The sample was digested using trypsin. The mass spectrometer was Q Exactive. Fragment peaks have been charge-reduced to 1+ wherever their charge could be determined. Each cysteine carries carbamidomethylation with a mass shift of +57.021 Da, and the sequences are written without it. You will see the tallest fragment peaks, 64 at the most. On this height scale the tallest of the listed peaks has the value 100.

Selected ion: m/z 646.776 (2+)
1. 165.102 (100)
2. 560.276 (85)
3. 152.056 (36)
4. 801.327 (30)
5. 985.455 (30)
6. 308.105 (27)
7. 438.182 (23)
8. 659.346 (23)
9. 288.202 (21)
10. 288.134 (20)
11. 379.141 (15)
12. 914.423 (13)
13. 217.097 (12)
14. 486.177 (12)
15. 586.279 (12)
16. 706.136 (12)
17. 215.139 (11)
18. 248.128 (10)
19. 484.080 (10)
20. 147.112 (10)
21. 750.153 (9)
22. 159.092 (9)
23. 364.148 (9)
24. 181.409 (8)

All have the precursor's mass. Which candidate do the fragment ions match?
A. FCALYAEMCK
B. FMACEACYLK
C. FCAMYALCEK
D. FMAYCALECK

Option A. Matching b and y ions: 7 for A, 1 for B, 5 for C and 1 for D.

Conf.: 0.99
Annotated peaks:
- 147.112: y1
- 438.182: y3
- 801.327: y6
- 914.423: y7
- 985.455: y8
- 308.105: b2
- 379.141: b3
- 364.148: internal YAE